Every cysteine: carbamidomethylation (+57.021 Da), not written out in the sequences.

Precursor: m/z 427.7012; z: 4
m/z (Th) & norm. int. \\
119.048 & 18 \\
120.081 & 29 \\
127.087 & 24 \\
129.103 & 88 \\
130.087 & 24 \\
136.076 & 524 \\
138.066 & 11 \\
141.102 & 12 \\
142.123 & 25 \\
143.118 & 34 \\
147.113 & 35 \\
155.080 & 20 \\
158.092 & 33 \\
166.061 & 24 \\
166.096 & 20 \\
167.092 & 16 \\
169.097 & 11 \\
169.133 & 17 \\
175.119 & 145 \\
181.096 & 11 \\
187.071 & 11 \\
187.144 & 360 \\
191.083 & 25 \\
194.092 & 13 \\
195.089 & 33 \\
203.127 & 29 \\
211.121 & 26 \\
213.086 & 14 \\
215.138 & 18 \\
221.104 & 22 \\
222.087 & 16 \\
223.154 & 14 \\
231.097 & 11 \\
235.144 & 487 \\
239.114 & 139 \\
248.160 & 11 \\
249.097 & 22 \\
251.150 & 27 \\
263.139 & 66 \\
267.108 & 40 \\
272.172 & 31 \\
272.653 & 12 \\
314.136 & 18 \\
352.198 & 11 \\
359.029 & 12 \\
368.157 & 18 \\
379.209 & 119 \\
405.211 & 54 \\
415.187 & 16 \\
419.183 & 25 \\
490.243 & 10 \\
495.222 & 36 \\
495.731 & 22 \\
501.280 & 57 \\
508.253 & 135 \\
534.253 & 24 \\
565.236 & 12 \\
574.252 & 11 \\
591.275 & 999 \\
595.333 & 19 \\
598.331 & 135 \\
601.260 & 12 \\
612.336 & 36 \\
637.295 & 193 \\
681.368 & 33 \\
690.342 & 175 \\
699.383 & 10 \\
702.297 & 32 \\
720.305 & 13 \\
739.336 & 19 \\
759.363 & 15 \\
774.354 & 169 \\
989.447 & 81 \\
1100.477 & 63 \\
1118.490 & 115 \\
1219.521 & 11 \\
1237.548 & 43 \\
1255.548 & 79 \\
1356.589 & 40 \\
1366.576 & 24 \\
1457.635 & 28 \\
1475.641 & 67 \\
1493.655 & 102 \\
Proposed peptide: TIHTHEGGTHEEGFR
Reliability: confident, 99%
Runners-up: none found
Modified residues: none
Monoisotopic mass: 1706.7761 Da
Observed mass: 1706.776 Da
Peptide ends: one end was not made by the enzyme
Order not fixed by the main ion series: T1-I2, G7-T9, G13-F14
Fragment ions: 175.119 y1, 379.209 y3, 508.253 y4, 637.295 y5, 774.354 y6, 989.447 y9, 495.222 y9^2+, 1118.490 y10, 1255.548 y11, 419.183 y11^3+, 1356.589 y12, 1493.655 y13, 215.138 b2, 352.198 b3, 158.092 y1-NH3, 490.243 y4-H2O, 1100.477 y10-H2O, 1237.548 y11-H2O, 1475.641 y13-H2O, 187.144 a2, 368.157 int(THE), 120.081 immonium F

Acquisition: The sample material stems from Streptomyces rimosus subsp. rimosus. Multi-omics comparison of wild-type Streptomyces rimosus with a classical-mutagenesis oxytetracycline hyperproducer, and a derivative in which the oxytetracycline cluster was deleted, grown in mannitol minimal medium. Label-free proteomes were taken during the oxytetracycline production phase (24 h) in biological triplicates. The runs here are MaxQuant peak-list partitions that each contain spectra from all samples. Sample conditions: material: cells. The peptides come from proteins digested with trypsin. Acquisition instrument: Q Exactive HF. Processing: isotope clusters collapsed and converted to charge 1; other peaks left as measured.